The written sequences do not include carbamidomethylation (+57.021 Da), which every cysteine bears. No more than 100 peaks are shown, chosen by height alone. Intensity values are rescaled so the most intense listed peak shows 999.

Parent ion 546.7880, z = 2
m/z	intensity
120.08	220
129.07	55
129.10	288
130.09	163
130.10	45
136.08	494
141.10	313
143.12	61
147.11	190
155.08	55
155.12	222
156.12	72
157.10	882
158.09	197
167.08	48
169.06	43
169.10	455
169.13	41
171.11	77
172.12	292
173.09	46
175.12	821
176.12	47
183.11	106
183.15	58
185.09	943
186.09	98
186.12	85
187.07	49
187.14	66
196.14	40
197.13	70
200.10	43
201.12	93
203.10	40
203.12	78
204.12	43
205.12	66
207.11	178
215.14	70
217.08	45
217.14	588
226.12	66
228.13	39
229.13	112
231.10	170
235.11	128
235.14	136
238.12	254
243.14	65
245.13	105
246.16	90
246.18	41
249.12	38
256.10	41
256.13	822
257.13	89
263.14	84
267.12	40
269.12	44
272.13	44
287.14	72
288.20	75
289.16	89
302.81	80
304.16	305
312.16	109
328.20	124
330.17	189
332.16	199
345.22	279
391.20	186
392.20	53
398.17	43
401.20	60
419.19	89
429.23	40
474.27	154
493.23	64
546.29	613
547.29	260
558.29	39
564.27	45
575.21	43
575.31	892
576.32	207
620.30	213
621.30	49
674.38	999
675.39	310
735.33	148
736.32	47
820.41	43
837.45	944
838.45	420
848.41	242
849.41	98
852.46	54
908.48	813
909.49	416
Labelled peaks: 175.12 -> y1; 246.16 -> y2; 345.22 -> y3; 474.27 -> y4; 575.31 -> y5; 674.38 -> y6; 837.45 -> y7; 908.48 -> y8; 185.09 -> b2; 256.13 -> b3; 419.19 -> b4; 158.09 -> y1-17; 229.13 -> y2-17; 328.20 -> y3-17; 558.29 -> y5-17; 820.41 -> y7-17; 167.08 -> b2-18; 238.12 -> b3-18; 157.10 -> a2; 228.13 -> a3; 391.20 -> a4; 141.10 -> int. PA-28; 143.12 -> int. VA-28; 169.10 -> int. PA; 171.11 -> int. VA; 183.11 -> int. VT-18; 201.12 -> int. VT; 203.10 -> int. TE-28; 207.11 -> int. AY-28; 231.10 -> int. TE; 235.11 -> int. AY; 235.14 -> int. YV-28; 263.14 -> int. YV; 312.16 -> int. VTE-18; 330.17 -> int. VTE; 332.16 -> int. PAY; 401.20 -> int. TEVA; 429.23 -> int. VTEV; 493.23 -> int. YVTE; 136.08 -> imm(Y); 176.12 -> y1 iso1; 257.13 -> b3 iso1; 392.20 -> a4 iso1; 576.32 -> y5 iso1; 675.39 -> y6 iso1; 838.45 -> y7 iso1; 909.49 -> y8 iso1
Top candidate: SPAYVTEVAR
Match probability: 99%
Formula: C48H77N13O16 | Precursor error: +0.3 ppm | Bonds covered: 8 of 9 | Organism: Proteus mirabilis | Order taken from the database: S1-P2

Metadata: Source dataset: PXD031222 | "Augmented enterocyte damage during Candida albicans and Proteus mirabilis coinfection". Species listed for the study: Candida albicans and Proteus mirabilis HI4320. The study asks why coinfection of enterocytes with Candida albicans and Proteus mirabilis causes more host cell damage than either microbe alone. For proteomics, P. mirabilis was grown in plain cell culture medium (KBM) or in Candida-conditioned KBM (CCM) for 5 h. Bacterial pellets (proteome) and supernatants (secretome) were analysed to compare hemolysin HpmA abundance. Pellets were bead-beaten in SDS lysis buffer; supernatants were concentrated on C4 SPE. Proteins were reduced, alkylated, acetone-precipitated and digested with trypsin/LysC. Nano-LC on a 50 cm C18 column, positive ESI, Q Exactive HF data-dependent Top15 HCD, label-free. Protease for the digest: trypsin. These spectra were measured on Q Exactive HF.